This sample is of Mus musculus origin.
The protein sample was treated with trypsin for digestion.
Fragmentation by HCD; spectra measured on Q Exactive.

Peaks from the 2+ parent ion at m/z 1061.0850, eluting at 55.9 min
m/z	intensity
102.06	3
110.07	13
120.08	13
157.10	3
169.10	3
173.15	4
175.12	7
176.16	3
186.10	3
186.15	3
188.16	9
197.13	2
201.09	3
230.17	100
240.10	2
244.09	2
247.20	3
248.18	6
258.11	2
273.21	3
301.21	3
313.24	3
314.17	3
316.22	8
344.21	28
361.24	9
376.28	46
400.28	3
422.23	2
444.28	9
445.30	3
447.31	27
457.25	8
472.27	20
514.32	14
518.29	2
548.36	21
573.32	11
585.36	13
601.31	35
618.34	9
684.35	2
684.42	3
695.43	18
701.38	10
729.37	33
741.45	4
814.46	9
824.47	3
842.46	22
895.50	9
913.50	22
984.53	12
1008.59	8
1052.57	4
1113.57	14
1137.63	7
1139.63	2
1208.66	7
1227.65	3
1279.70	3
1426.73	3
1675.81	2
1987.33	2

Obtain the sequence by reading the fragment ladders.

Precursor m/z = 1061.0850, charge = 2+, neutral mass = 2120.155 Da.

Reading the y ions from the C-terminus, with water plus a proton (19.018) as the start:
y1 376.28: +357.26 = K(+229.16)
y2 447.31: +71.03 = A
y3 548.36: +101.05 = T
y4 695.43: +147.07 = F
y5 824.47: +129.04 = E
y6 895.50: +71.03 = A
y7 1008.59: +113.09 = L/I
y8 1137.63: +129.04 = E
y9 1208.66: +71.03 = A
y10 1279.70: +71.04 = A
Subtracting the last y ion from MH+: 841.46 = a gap, not read here

Stepping through the b ions from the N-terminus, beginning from a proton (1.007):
b1 344.21: +343.20 = N with the terminal +229.16
b2 472.27: +128.06 = Q
b3 601.31: +129.04 = E
b4 729.37: +128.06 = Q
b5 842.46: +113.09 = L/I
b6 913.50: +71.04 = A
b7 984.53: +71.03 = A
b8 1113.57: +129.04 = E
b 1426.73: +313.16 = a gap, not read here

The peptide matched here is (tmt)-NQEQLAAELAEFTAK(tmt); its mass is calculated as 2120.152 Da. These steps cannot tell L from I.

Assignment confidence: 0.99
What each peak is: 376.28 y1, 447.31 y2, 548.36 y3, 695.43 y4, 824.47 y5, 895.50 y6, 1008.59 y7, 1137.63 y8, 1208.66 y9, 1279.70 y10, 344.21 b1, 472.27 b2, 601.31 b3, 729.37 b4, 842.46 b5, 913.50 b6, 984.53 b7, 1113.57 b8, 1426.73 b11, 316.22 a1, 444.28 a2, 573.32 a3, 701.38 a4, 814.46 a5, 1052.57 p-NH3++, 201.09 AE internal, 240.10 QE-H2O internal, 258.11 QE internal, 314.17 AEL internal, 102.06 E immonium, 120.08 F immonium, 230.17 tag ion